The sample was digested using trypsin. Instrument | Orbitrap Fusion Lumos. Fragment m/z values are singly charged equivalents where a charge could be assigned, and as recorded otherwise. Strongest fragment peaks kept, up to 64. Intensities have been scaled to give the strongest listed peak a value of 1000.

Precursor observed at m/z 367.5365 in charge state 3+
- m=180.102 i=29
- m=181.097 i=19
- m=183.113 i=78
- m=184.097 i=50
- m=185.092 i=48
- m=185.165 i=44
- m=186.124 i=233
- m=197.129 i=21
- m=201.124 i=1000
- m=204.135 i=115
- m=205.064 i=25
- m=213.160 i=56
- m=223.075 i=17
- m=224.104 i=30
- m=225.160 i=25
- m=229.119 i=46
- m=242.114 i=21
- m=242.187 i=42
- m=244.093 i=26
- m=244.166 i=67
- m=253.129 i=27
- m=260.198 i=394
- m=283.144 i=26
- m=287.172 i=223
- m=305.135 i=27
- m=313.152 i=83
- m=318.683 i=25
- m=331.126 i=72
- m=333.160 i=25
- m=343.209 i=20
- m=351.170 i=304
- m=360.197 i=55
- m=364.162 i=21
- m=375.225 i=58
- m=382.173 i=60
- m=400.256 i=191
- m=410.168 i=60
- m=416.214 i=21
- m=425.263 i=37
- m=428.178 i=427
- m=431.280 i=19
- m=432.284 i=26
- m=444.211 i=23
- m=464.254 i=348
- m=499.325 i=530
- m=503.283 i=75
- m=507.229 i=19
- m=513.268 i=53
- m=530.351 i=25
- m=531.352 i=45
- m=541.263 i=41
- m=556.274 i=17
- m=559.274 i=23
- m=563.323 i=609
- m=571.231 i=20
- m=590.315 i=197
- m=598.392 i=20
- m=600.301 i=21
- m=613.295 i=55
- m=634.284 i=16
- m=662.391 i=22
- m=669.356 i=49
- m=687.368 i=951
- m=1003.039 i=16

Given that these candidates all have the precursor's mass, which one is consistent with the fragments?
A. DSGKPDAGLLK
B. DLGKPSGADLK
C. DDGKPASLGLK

The peptide is DLGKPSGADLK (B). b and y ions matched in the spectrum: 1 for A, 6 for B and 1 for C.

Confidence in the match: confident, 99%
Peak annotations: 260.198: y2 | 375.225: y3 | 503.283: y5 | 590.315: y6 | 687.368: y7 | 229.119: b2 | 242.187: y2-H2O | 669.356: y7-H2O | 201.124: a2 | 224.104: PSG-H2O internal | 242.114: PSG internal | 244.093: GAD internal | 313.152: PSGA internal | 331.126: SGAD internal | 428.178: PSGAD internal | 541.263: PSGADL internal